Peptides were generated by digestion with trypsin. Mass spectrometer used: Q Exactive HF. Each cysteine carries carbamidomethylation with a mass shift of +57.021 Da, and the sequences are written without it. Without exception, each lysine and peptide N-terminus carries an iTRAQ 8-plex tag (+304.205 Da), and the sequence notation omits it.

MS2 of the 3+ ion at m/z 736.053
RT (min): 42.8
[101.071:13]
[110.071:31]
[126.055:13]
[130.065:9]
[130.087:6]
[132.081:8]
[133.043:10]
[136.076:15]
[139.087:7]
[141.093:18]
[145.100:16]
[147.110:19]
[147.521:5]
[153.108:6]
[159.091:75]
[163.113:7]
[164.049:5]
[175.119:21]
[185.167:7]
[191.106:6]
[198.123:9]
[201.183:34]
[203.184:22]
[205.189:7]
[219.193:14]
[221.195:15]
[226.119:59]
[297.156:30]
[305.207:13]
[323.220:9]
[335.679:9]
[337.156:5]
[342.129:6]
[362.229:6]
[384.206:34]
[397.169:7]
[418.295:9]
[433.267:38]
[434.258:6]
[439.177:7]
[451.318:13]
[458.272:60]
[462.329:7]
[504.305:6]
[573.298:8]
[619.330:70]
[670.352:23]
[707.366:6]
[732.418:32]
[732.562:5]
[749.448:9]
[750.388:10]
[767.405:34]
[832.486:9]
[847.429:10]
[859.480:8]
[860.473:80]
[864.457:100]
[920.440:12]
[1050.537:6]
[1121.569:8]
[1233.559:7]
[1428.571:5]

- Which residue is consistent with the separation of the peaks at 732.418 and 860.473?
  The interval measures 128.055 and matches glutamine (Q), residue mass 128.059.

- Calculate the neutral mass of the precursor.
  2205.137 Da. Working: subtract the proton mass 1.00728 from the m/z, then multiply by 3.

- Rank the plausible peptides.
  1. QADLQPQAWPPPDSPVR (confidence 0.99)

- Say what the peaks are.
  175.119: y1 +R
458.272: y4 +SPV
573.298: y5 +D
670.352: y6 +P
335.679: y6²⁺
767.405: y7 +P
384.206: y7²⁺
864.457: y8 +P
1050.537: y9 +W
1121.569: y10 +A
433.267: b1 +Q
504.305: b2 +A
619.330: b3 +D
732.418: b4 +L
860.473: b5 +Q
847.429: y8-NH3
832.486: a5
198.123: internal QP-CO
226.119: internal QP
297.156: internal PQA
397.169: internal PPDS
101.071: immonium Q
159.091: immonium W

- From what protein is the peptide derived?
  KN motif and ankyrin repeat domain-containing protein 2 (A0A8C2QUN1), residues 310 to 326; the same sequence is also encoded elsewhere (other genes: 8).

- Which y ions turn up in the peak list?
  y1, y4, y5, y6, y7, y8, y9 and y10.